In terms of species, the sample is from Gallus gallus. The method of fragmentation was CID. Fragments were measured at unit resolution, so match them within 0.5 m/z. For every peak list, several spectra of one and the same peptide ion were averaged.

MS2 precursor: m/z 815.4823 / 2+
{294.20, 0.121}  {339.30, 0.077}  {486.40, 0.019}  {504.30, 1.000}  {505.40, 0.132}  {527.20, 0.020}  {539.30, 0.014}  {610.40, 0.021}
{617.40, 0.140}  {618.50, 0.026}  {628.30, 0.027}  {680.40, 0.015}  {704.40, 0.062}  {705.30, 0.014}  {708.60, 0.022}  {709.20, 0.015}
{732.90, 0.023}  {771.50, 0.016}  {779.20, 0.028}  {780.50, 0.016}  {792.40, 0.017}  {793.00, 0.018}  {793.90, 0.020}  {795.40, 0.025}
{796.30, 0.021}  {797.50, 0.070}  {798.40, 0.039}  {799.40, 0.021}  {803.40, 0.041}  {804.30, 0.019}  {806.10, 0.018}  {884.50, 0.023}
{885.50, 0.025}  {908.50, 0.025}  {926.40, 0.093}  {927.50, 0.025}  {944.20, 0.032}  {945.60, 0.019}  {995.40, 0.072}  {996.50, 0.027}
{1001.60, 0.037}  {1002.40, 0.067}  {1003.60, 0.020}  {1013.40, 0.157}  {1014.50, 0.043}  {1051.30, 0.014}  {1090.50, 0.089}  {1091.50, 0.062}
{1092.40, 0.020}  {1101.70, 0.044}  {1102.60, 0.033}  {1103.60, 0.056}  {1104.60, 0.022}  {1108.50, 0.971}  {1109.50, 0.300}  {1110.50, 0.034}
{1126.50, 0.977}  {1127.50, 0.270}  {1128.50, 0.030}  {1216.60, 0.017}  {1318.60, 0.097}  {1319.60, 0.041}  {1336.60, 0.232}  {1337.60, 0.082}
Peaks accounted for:
y(2) +KF	294.20
y(4) +PI	504.30
y(5) +I	617.40
y(6) +S	704.40
y(9) +GQL	1002.40
y(10) +T	1103.60
y(13)^2+ +QAL	708.60
b(6)	628.30
b(9) +GQL	926.40
b(10) +S	1013.40
b(11) +I	1126.50
b(13) +PI	1336.60
b(6)-H2O	610.40
b(8)-H2O	795.40
b(9)-H2O	908.50
b(10)-H2O	995.40
b(11)-H2O	1108.50
b(13)-H2O	1318.60
y(4) 13C	505.40
y(5) 13C	618.50
y(6) 13C	705.30
y(9) 13C	1003.60
b(10) 13C	1014.50
y(10) 13C	1104.60
b(11)-H2O 13C	1109.50
b(11) 13C	1127.50
b(13) 13C	1337.60
Match: LTQALTGQLSIPIKF
Reliability: 99%
Modifications: none | Formula: C76H128N18O21 | Share of listed intensity explained: 82% | Source protein: Vitellogenin-1 (VTG1, P87498) | Protein positions: 95-109 | Taxon: Gallus gallus | Residues the ladder does not order: L1-T2, Q3-L5, G7-L9, P12-I13, K14-F15